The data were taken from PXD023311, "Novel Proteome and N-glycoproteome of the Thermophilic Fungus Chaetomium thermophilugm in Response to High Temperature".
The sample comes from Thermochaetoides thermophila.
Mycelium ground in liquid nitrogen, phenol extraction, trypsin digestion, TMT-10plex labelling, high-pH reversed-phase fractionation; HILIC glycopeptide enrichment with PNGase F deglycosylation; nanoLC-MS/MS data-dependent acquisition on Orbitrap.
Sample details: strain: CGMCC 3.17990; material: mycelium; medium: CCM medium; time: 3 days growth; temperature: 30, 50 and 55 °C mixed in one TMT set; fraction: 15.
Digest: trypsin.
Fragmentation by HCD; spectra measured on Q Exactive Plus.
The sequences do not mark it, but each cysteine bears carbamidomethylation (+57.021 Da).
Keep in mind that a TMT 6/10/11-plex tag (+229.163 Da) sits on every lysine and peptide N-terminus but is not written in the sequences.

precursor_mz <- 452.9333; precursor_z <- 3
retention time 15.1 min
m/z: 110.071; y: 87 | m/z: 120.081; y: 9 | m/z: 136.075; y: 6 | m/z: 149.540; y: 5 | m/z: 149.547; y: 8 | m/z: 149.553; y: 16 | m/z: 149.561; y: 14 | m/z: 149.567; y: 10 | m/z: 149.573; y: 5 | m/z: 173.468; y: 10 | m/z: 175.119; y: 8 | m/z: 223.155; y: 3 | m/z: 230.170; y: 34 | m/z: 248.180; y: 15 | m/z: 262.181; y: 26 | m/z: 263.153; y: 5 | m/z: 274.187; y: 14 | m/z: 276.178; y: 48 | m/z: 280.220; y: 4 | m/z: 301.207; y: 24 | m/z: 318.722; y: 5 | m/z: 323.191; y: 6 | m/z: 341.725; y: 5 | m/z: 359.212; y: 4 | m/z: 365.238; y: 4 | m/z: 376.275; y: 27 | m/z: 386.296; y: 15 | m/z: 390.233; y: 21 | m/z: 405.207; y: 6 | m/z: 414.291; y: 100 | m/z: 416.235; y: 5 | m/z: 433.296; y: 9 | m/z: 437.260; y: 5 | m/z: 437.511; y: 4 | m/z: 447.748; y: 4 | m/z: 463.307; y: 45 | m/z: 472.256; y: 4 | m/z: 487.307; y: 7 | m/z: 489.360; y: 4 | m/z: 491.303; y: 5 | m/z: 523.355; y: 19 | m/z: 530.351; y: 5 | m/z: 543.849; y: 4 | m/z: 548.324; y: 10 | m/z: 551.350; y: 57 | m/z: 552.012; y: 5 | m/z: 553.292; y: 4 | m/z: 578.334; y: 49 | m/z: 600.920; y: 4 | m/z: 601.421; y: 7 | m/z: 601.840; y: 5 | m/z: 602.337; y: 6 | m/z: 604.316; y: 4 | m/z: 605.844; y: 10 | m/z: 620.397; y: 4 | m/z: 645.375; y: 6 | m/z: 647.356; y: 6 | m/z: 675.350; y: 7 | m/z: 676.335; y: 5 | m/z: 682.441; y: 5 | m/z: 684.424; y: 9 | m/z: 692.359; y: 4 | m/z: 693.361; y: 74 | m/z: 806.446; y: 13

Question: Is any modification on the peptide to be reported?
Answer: Yes, this peptide has deamidation on N5.

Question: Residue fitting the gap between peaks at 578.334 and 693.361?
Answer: Gap of 115.027 observed, consistent with residue mass 115.027 for asparagine (N) with deamidation.

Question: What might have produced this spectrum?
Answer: ALHLN[+0.9840]DSK (99%)

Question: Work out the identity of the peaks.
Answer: 376.275 y1, 463.307 y2, 578.334 y3, 693.361 y4, 806.446 y5, 472.256 y6 2+, 301.207 b1, 414.291 b2, 551.350 b3, 276.178 b3 2+, 390.233 b5 2+, 447.748 b6 2+, 223.155 y2-H2O 2+, 675.350 y4-H2O, 676.335 y4-NH3, 386.296 a2, 523.355 a3, 110.071 Imm-H, 230.170 intact tag

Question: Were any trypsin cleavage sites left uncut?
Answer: There are none.

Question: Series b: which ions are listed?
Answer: b1, b2, b3, b5 and b6.

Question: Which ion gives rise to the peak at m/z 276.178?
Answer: The ion b3 2+ gives the peak at m/z 276.178; it corresponds to the first 3 residues (ALH), charge 2+.